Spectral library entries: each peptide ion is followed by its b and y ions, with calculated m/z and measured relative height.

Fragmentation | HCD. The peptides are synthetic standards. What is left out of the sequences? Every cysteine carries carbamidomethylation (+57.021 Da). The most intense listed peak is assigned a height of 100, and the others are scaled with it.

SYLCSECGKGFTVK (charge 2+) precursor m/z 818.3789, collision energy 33
147.113	22	y1
246.181	12	y2
251.103	100	b2
347.229	13	y3
364.187	21	b3
494.297	3	y4
524.217	3	b4
551.319	26	y5
556.774	6	y10 2+
636.789	35	y11 2+
679.414	7	y6
693.331	34	y12 2+
736.435	18	y7
740.292	3	b6
774.863	3	y13 2+
896.466	23	y8
1025.508	16	y9
1112.541	51	y10
1142.460	3	b10
1272.571	54	y11
1289.529	3	b11
1385.655	18	y12
1489.645	2	b13

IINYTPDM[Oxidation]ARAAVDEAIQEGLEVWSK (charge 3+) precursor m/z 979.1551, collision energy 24
147.113	4	y1
227.175	34	b2
234.145	10	y2
341.218	42	b3
420.224	21	y3
504.282	16	b4
519.293	11	y4
594.817	6	y10 2+
605.329	23	b5
648.335	7	y5
667.332	2	b12 2+
761.419	3	y6
774.380	3	b14 2+
818.441	26	y7
838.901	6	b15 2+
874.420	17	b16 2+
930.962	4	b17 2+
947.483	23	y8
950.992	10	y17 2+
994.991	5	b18 2+
1059.512	12	b19 2+
1060.028	10	y19 2+
1075.542	26	y9
1117.542	3	y20 2+
1144.565	4	b21 2+
1166.068	100	y21 2+
1188.626	9	y10
1209.086	6	b22 2+
1216.592	49	y22 2+
1258.620	4	b23 2+
1259.663	5	y11
1298.123	19	y23 2+
1355.145	50	y24 2+
1388.706	4	y12

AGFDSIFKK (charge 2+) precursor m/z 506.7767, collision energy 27
129.066	15	b2
147.113	26	y1
275.208	16	y2
276.134	11	b3
311.700	2	y5 2+
369.213	3	y6 2+
391.161	20	b4
422.276	21	y3
442.747	84	y7 2+
471.258	100	y8 2+
478.193	5	b5
535.360	11	y4
591.277	5	b6
622.392	47	y5
737.419	88	y6
866.441	7	b8
884.488	36	y7
941.509	26	y8

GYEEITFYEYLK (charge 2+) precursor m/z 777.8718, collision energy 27
147.113	9	y1
221.092	36	b2
260.197	6	y2
350.135	18	b3
423.260	15	y3
479.177	30	b4
482.245	1	y7 2+
552.303	13	y4
592.261	7	b5
693.309	4	b6
715.366	29	y5
749.361	1	y11 2+
840.377	1	b7
862.435	36	y6
963.482	100	y7
1003.441	1	b8
1076.566	37	y8
1132.483	1	b9
1205.609	29	y9
1334.651	16	y10

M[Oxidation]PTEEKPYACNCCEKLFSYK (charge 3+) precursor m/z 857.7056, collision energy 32
147.113	32	y1
245.095	44	b2
310.176	23	y2
346.143	11	b3
397.208	43	y3
544.277	33	y4
604.228	15	b5
617.783	9	y9 2+
657.361	13	y5
732.323	11	b6
754.820	11	y11 2+
785.456	19	y6
790.339	12	y12 2+
829.376	20	b7
871.870	10	y13 2+
914.498	15	y7
920.397	100	y14 2+
984.444	34	y15 2+
1048.966	19	y16 2+
1074.529	17	y8
1113.487	23	y17 2+
1164.011	27	y18 2+
1212.537	21	y19 2+
1348.602	17	y10
1508.633	11	y11
1579.670	11	y12
1839.786	19	y14

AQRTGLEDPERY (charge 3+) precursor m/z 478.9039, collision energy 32
178.606	1	b3 2+
182.081	1	y1
200.103	3	b2
257.640	1	b5 2+
282.642	31	y4 2+
314.182	2	b6 2+
338.182	7	y2
340.156	3	y5 2+
356.204	5	b3
378.704	2	b7 2+
436.217	1	b8 2+
457.252	2	b4
467.225	12	y3
514.273	20	b5
564.278	100	y4
618.304	7	y10 2+
627.357	27	b6
679.305	18	y5
682.334	5	y11 2+
756.400	8	b7
808.347	9	y6
871.427	10	b8
921.431	1	y7
978.453	1	y8
1079.500	1	y9

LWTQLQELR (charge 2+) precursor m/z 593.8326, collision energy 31
175.119	6	y1
288.203	6	y2
300.171	23	b2
401.218	3	b3
417.246	6	y3
444.251	2	y7 2+
529.277	2	b4
537.291	3	y8 2+
545.304	17	y4
642.361	1	b5
658.388	25	y5
770.420	1	b6
786.447	21	y6
887.495	100	y7
1073.574	5	y8

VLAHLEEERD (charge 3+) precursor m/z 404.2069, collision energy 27
134.045	19	y1
213.160	5	b2
290.146	6	y2
419.188	10	y3
464.212	100	y7 2+
499.731	83	y8 2+
548.231	14	y4
556.273	93	y9 2+
677.274	36	y5
790.358	59	y6
927.417	5	y7

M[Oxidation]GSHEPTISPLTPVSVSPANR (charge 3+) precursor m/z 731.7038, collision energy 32
175.119	26	y1
289.162	5	y2
360.199	4	y3
429.155	5	b4
457.252	15	y4
463.756	14	y9 2+
478.711	6	b9 2+
527.237	19	b10 2+
544.284	31	y5
558.198	29	b5
643.352	16	y6
730.384	74	y7
756.298	8	b7
818.457	6	y16 2+
825.414	6	b16 2+
829.453	19	y8
869.382	19	b8
926.505	100	y9
956.414	29	b9
1027.553	22	y10
1166.551	5	b11
1267.599	7	b12

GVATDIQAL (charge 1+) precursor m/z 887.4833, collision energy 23
132.102	1	y1
157.097	1	b2
228.134	2	b3
329.182	4	b4
331.198	27	y3
444.209	17	b5
444.282	12	y4
557.293	73	b6
559.309	4	y5
660.356	13	y6
685.352	71	b7
731.393	15	y7
756.389	100	b8